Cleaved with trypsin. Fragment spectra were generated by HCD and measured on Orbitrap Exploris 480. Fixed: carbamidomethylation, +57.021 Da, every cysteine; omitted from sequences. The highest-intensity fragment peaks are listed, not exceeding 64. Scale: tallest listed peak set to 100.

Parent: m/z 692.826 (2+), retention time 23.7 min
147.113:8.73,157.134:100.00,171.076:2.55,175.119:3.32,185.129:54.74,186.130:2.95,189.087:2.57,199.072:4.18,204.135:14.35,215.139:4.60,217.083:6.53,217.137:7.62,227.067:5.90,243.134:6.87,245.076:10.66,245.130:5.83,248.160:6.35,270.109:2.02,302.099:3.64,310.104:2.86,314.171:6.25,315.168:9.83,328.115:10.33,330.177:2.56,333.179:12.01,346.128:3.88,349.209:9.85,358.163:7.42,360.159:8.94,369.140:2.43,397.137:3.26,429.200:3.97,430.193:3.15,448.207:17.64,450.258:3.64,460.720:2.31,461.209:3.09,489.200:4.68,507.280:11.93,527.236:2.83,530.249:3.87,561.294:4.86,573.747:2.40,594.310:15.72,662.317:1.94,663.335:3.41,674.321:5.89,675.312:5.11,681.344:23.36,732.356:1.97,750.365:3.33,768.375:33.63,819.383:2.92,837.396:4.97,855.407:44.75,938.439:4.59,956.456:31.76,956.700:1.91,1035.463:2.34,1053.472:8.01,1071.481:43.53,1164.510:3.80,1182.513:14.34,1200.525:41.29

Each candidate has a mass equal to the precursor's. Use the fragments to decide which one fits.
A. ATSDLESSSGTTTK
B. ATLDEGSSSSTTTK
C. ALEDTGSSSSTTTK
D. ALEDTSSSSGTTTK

Answer: D

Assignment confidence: 99%
Labelled peaks: 157.134 a2; 185.129 b2; 855.407 y9; 1071.481 y11; 1200.525 y12; 768.375 y8; 956.456 y10; 681.344 y7; 594.310 y6; 1182.513 y12-H2O; 507.280 y5; 245.076 int ED; 328.115 int EDT-H2O; 349.209 y3; 147.113 y1; 1053.472 y11-H2O; 358.163 int LED; 243.134 int LE; 217.083 int DT; 248.160 y2; 314.171 b3; 227.067 int ED-H2O; 837.396 y9-H2O; 215.139 int LE-CO; 938.439 y10-H2O; 199.072 int DT-H2O; 429.200 b4; 346.128 int EDT; 530.249 b5; 450.258 y4; 663.335 y7-H2O; 750.365 y8-H2O; 527.236 y11-H2O++; 189.087 int TS; 171.076 int TS-H2O